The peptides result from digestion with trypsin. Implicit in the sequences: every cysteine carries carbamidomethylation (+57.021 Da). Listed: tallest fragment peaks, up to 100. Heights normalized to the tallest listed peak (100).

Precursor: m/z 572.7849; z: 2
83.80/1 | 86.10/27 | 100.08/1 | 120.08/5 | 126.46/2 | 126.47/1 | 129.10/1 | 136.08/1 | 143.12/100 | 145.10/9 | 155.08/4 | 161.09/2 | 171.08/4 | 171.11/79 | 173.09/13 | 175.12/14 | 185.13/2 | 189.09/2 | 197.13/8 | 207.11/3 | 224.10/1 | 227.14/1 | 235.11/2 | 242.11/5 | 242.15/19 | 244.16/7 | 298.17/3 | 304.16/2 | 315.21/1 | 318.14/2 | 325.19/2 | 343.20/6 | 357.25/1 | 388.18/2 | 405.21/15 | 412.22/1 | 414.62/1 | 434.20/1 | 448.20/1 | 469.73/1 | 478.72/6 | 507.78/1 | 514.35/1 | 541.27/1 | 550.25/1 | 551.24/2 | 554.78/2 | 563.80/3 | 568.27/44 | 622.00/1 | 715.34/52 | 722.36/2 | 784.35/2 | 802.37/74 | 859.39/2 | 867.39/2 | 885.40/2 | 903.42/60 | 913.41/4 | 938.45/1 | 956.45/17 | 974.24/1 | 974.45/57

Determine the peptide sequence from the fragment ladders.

The precursor sits at m/z 572.7849 with charge 2+, so the neutral mass is 1143.555 Da.

The y series is read from the C-terminus and starts from water plus a proton (19.018):
y1 175.12: +156.10 = R
y2 304.16: +129.04 = E
y3 405.21: +101.05 = T
y4 568.27: +163.06 = Y
y5 715.34: +147.07 = F
y6 802.37: +87.03 = S
y7 903.42: +101.05 = T
y8 974.45: +71.03 = A
Interval from the last y ion to the full peptide (MH+): 170.11 = maybe A + V, or G + L/I; order not shown

b ions, from the N-terminus, starting at a proton (1.007):
b2 171.11: +170.10 = maybe A + V, or G + L/I; order not shown
b3 242.15: +71.04 = A
b4 343.20: +101.05 = T

Combined: {170.10}ATSFYTER. These steps give only the mass of each gap.

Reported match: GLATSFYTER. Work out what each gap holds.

Gap 170.10 -> GL (170.106)
Total: 1143.556 Da calculated, 1143.555 Da from the precursor.

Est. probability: 99%
Fragment ions: 86.10: imm. L/I; 120.08: imm. F; 136.08: imm. Y; 143.12: a2; 145.10: internal AT-CO; 155.08: internal AT-H2O; 161.09: internal TS-CO; 171.08: internal TS-H2O; 171.11: b2; 173.09: internal AT; 175.12: y1; 185.13: internal LA; 189.09: internal TS; 207.11: internal SF-CO; 235.11: internal SF; 242.15: b3; 304.16: y2; 315.21: a4; 325.19: b4-H2O; 343.20: b4; 388.18: y3-NH3; 405.21: y3; 412.22: b5-H2O; 478.72: y8-H2O++; 551.24: y4-NH3; 568.27: y4; 715.34: y5; 722.36: b7-H2O; 802.37: y6; 903.42: y7; 956.45: y8-H2O; 974.45: y8